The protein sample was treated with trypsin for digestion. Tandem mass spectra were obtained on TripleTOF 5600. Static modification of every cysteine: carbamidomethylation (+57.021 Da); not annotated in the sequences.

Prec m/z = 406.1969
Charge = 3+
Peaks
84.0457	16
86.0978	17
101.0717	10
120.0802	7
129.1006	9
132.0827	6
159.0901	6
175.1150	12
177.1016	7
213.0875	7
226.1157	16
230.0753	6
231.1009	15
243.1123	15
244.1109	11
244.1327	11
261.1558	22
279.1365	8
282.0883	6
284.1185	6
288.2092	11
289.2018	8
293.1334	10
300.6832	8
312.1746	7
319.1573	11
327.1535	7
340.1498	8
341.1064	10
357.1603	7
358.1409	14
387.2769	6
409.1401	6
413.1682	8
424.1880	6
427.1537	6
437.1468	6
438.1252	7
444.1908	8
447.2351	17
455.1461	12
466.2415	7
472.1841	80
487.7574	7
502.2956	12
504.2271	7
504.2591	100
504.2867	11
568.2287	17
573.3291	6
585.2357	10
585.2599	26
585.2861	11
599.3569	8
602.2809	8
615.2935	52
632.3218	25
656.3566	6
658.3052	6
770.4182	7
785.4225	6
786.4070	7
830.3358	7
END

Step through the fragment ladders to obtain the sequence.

Given a precursor m/z of 406.1969 and a charge of 3+, the neutral mass equals 1215.569 Da.

Stepping through the y ions from the C-terminus, beginning from water plus a proton (19.018):
y2 261.1558: +242.1380 = tentatively E + L/I, or K + N, order unknown
y3 447.2351: +186.0793 = W
y4 504.2591: +57.0240 = G
y5 632.3218: +128.0627 = Q
Taking the last y ion from MH+ leaves 584.25 = unidentified residues

From a start of one proton (1.007), the b ions read from the N-terminal end:
b2 243.1123: +242.1050 = tentatively N + Q, order unknown
b3 358.1409: +115.0286 = D
b4 472.1841: +114.0432 = N
b5 585.2599: +113.0758 = L/I

Putting the steps together: {242.1050}DNLQGW{242.1380}. This is not a full sequence. Read L as L or I.

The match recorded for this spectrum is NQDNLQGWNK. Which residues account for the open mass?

242.1050: NQ, 242.102 by calculation
242.1380: NK, 242.138 by calculation
Its calculated mass is 1215.563 Da, and the precursor gives 1215.569.

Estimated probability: 99%
Assigned peaks: 84.0457 (imm Q-NH3), 86.0978 (imm L/I), 101.0717 (imm Q), 129.1006 (y1-H2O), 159.0901 (imm W), 230.0753 (int. DN), 243.1123 (b2), 244.1109 (int. GW), 244.1327 (y2-NH3), 261.1558 (y2), 341.1064 (b3-NH3), 358.1409 (b3), 444.1908 (a4), 447.2351 (y3), 455.1461 (b4-NH3), 472.1841 (b4), 487.7574 (y8++), 504.2591 (y4), 568.2287 (b5-NH3), 585.2599 (b5), 615.2935 (y5-NH3), 632.3218 (y5)